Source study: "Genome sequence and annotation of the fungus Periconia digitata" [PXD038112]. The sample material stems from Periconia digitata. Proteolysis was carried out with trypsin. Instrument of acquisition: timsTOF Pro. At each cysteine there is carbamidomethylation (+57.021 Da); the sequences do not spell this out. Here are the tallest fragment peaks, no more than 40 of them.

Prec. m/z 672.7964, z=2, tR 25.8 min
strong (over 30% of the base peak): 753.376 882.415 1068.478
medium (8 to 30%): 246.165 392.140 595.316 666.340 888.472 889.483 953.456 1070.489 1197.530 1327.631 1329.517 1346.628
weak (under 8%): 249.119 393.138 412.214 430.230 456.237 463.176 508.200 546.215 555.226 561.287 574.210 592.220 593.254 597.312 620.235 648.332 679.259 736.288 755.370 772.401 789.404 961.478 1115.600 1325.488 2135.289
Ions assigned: 595.316 is y5; 666.340 is y6; 753.376 is y7; 882.415 is y8; 953.456 is y9; 1068.478 is y10; 1197.530 is y11; 392.140 is b3; 463.176 is b4; 592.220 is b5; 679.259 is b6; 430.230 is y4-H2O; 648.332 is y6-H2O; 574.210 is b5-H2O; 249.119 is a2
Best candidate: FEDAESAFSDVK
Match confidence: confident
PTMs: none | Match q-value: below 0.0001 | Protein: D-xylulose reductase (PDIGIT_LOCUS12505, A0A9W4XPA7) | Protein positions: 368-379 | Protein's organism: Periconia digitata | Stretches of unproven order: F8-K12